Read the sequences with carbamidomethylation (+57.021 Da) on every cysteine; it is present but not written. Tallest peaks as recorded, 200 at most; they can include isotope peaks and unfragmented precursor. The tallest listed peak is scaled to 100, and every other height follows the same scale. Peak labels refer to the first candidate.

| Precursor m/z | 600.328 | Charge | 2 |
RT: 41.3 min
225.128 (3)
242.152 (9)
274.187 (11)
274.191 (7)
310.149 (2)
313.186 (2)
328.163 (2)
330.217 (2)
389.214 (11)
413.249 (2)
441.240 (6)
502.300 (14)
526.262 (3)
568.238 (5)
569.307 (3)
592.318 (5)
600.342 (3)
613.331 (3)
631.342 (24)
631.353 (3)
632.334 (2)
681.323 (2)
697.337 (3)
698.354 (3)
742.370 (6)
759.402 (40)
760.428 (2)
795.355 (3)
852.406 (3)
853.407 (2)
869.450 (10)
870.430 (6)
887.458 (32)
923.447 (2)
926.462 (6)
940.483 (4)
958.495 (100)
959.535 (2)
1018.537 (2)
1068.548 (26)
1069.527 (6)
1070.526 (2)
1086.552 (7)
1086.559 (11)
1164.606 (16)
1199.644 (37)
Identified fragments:
958.495  y8
759.402  y6
1199.644  prec
887.458  y7
1068.548  y9-H2O
631.342  y5
502.300  y4
274.187  y2
389.214  y3
869.450  y7-H2O
242.152  b2
1086.552  y9
870.430  y7-NH3
441.240  b4
742.370  y6-NH3
1069.527  y9-NH3
926.462  b8
940.483  y8-H2O
613.331  y5-H2O
698.354  b6
569.307  b5
1070.526  y9-NH3+i
328.163  int QAQ
681.323  b6-NH3
313.186  b3
413.249  a4
Top candidate: IQAQQEIDVR
How sure: high, 99%
Elemental formula: C50H86N16O18; Calculated monoisotopic mass: 1198.6306 Da; Backbone bonds with an ion: 8 of 9; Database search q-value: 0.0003; Precursor neutral mass: 1198.641 Da; Order not fixed by the main ion series: V9-R10

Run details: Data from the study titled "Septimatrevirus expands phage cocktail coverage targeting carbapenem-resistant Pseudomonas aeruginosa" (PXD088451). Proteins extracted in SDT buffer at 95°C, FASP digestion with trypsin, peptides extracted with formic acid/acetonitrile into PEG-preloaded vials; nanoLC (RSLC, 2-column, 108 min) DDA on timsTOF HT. The digest was prepared with trypsin. Mass spectrometer: timsTOF HT.